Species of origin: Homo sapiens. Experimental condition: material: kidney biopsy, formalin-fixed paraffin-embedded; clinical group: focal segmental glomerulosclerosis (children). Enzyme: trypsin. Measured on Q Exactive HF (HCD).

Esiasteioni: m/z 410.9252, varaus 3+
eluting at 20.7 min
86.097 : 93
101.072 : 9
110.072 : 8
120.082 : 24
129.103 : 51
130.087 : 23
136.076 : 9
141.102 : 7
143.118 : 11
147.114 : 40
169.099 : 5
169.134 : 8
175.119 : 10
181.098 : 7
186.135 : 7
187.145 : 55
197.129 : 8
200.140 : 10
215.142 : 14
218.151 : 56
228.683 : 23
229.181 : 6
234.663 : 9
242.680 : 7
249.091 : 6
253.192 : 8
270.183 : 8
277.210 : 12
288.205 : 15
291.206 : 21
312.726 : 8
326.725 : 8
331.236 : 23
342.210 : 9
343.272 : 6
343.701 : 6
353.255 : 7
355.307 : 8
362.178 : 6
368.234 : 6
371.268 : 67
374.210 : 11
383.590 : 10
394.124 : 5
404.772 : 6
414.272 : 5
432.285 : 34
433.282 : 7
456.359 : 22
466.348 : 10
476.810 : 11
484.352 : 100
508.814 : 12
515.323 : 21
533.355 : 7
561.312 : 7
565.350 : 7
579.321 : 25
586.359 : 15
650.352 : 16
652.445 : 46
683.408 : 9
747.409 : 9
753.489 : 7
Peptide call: TLK[+28.0313]IPAM[+15.9949]TIAK - fairly high, 90%
Molecular formula: C56H103N13O15S; Monoisotopic mass: 1229.7417 Da; Mass error: +9.8 ppm; Explained intensity: 78%; Cleavages seen: 10 of 10; Protein: 60 kDa heat shock protein, mitochondrial (HSPD1, P10809); Neutral mass: 1229.754 Da; Order not shown by the fragments: none
Peaks accounted for:
86.097 → immonium L/I
129.103 → y1-H2O
130.087 → y1-NH3
141.102 → internal PA-CO
147.114 → y1
169.099 → internal PA
186.135 → b3^2
187.145 → a2
197.129 → b2-H2O
200.140 → y2-H2O
215.142 → b2
218.151 → y2
242.680 → b4^2
249.091 → internal M[+15.9949]T
291.206 → b5^2
326.725 → b6^2
331.236 → y3
342.210 → y7-CH4SO^2
343.272 → a3
353.255 → b3-H2O
362.178 → internal M[+15.9949]TI
371.268 → b3
374.210 → y7^2
414.272 → y4-H2O
432.285 → y4
456.359 → a4
466.348 → b4-H2O
484.352 → b4
508.814 → y9^2
515.323 → y5-CH4SO
533.355 → y10-CH4SO^2
561.312 → y5-H2O
565.350 → y10^2
579.321 → y5
586.359 → y6-CH4SO
650.352 → y6
652.445 → b6
683.408 → y7-CH4SO
747.409 → y7